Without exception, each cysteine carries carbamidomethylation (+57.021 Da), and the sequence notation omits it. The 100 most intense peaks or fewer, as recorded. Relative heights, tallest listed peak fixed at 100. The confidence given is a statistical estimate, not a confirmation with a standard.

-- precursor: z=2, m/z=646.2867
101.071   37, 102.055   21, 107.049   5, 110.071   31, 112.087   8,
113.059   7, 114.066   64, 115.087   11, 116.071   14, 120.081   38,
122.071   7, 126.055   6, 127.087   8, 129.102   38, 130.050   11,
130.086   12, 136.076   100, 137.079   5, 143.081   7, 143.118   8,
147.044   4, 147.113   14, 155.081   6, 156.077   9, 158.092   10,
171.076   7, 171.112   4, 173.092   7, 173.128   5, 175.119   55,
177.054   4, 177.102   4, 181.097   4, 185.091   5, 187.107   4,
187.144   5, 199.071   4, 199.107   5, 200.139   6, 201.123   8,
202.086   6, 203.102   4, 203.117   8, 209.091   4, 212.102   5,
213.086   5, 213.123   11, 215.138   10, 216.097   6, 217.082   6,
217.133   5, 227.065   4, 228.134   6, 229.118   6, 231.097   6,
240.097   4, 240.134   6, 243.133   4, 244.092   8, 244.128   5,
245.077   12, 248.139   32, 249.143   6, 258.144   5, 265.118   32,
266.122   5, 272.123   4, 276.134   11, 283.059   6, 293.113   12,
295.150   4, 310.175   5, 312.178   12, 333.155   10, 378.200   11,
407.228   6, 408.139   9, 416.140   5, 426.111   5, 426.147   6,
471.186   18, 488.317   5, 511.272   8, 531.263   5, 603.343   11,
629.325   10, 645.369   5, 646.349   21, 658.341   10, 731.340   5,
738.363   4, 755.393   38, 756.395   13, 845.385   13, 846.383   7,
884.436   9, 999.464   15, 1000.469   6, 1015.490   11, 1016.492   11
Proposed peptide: YEDEPFAQHR, very high, 99%
PTMs: none
Molecular formula: C57H78N16O19
Precursor error: -3.1 ppm
Bonds covered: 7 of 9
Residues the ladder does not order: Y1-E2, A7-Q8
Marked peaks: 136.076 immonium Y, 175.119 y1+, 755.393 y6+, 120.081 immonium F, 101.071 immonium Q, 265.118 a2+, 110.071 immonium H, 102.055 immonium E, 999.464 y8+, 756.395 y6+ isotope, 312.178 y2+, 293.113 b2+, 378.200 y6++, 658.341 y5+, 158.092 y1-NH3+, 408.139 b3+, 884.436 y7+, 112.087 immonium R-NH3, 511.272 y4+, 1000.469 y8+ isotope, 137.079 immonium Y isotope, 266.122 a2+ isotope, 738.363 y6-NH3+, 295.150 y2-NH3+

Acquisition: Organism(s): Rattus norvegicus. Scent marks, urine or clitoral gland extracts diluted in 25 mM ammonium bicarbonate, in-solution trypsin digestion; nanoLC C18 (50 cm) 3-40% acetonitrile gradient, Q Exactive or Q Exactive HF, DDA top-10 HCD, label-free quantification. Conditions of this sample: method: nanoLC-MS/MS, data-dependent acquisition, label-free. Digestion enzyme: trypsin.